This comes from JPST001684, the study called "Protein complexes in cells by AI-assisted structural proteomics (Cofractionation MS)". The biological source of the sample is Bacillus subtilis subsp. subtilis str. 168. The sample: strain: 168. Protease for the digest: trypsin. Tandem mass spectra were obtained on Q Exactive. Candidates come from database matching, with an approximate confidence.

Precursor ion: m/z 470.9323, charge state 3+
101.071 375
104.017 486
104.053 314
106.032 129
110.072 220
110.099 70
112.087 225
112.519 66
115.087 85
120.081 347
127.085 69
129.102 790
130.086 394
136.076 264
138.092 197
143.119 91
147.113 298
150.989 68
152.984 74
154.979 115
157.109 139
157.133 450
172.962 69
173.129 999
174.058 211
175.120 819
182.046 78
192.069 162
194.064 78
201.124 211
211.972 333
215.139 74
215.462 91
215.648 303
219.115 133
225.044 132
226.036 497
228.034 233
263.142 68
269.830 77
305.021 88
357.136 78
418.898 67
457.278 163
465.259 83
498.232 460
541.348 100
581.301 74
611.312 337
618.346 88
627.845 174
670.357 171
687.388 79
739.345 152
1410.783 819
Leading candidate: RPEDIIQEVRR - 99%
Calculated monoisotopic mass: 1409.7739 Da | Precursor error: +0.8 ppm | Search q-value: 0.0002 | Source protein: tRNA-2-methylthio-N(6)-dimethylallyladenosine synthase (miaB, O31778) | Location: 241-251 | Taxon: Bacillus subtilis
Fragment ions: 175.120 -> y1 | 215.648 -> y3^2+ | 687.388 -> y5 | 457.278 -> y7^2+ | 627.845 -> y10^2+ | 418.898 -> y10^3+ | 498.232 -> b4 | 611.312 -> b5 | 157.109 -> y1-H2O | 670.357 -> y5-NH3 | 465.259 -> prec-NH3^3+ | 1410.783 -> prec | 101.071 -> immonium Q | 112.087 -> immonium R-NH3